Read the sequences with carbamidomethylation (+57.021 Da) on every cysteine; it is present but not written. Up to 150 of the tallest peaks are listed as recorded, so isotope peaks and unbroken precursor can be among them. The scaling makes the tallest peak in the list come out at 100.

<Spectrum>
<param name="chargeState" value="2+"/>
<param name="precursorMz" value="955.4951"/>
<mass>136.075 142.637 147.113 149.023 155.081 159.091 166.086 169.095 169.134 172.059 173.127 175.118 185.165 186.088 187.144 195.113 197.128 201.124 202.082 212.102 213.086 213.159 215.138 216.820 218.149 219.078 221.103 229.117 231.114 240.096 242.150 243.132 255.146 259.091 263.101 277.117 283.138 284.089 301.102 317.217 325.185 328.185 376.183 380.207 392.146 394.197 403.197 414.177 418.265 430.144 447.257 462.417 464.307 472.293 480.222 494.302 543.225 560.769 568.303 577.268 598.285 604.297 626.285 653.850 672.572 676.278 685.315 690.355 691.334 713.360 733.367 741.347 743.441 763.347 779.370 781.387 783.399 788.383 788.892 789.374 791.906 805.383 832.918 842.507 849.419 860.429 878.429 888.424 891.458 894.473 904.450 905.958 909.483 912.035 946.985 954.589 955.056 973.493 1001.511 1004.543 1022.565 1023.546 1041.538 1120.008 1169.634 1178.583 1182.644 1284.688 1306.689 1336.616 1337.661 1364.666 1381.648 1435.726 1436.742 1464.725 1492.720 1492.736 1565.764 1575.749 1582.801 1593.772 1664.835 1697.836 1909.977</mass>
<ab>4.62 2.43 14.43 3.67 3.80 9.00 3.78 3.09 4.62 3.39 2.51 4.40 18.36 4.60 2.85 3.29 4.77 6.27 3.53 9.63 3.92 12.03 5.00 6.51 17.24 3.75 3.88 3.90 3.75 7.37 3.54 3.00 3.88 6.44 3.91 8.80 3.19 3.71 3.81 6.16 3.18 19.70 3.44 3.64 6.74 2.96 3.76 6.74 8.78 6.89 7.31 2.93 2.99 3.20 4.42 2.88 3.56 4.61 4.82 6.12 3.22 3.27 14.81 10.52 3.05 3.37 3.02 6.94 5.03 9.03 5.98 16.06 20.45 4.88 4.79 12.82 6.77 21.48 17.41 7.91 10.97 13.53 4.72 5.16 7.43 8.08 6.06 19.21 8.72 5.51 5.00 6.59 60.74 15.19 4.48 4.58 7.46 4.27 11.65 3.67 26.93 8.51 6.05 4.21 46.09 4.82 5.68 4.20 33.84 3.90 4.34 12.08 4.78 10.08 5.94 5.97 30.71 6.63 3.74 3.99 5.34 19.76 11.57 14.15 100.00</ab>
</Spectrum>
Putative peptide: unidentified
Neutral mass: 1908.976 Da

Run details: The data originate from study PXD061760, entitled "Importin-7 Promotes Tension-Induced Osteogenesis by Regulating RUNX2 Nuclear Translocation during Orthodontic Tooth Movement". Taxon: Rattus norvegicus. Conditions of this sample: material: bone marrow mesenchymal stem cells (lysate); pull-down: anti-IPO7 antibody; extract: immunoprecipitate. The proteins underwent trypsin digestion. The instrument in this experiment was Q Exactive. These are deconvoluted peaks, so an ion of higher charge, the precursor included, can appear at its 1+ m/z.